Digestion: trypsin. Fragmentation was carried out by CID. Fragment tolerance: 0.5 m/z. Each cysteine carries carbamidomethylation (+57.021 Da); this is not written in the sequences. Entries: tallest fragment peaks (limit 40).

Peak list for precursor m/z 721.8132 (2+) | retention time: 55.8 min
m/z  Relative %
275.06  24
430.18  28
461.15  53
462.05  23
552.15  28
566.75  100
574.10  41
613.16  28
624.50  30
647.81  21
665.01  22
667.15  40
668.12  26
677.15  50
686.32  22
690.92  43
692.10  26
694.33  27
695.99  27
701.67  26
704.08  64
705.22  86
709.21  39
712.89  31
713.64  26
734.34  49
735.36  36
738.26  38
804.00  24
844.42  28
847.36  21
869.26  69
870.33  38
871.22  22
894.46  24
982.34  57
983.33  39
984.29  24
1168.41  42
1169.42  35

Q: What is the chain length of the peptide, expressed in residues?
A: Residue count: 13.

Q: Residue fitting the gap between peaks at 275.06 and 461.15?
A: Gap 186.09: tryptophan (W), residue mass 186.08.

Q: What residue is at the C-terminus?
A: Lysine, K.

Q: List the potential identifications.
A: NCWIMADGFSGGK
Confidence: 99%

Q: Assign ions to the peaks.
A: {"705.22": "b5+", "869.26": "y9+", "982.34": "y10+", "461.15": "b3+", "677.15": "a5+", "1168.41": "y11+", "574.10": "b4+", "667.15": "y7+", "983.33": "y10+ iso1", "870.33": "y9+ iso1", "738.26": "y8+", "1169.42": "y11+ iso1", "712.89": "prec-H2O++", "552.15": "y6+", "275.06": "b2+", "665.01": "y12++"}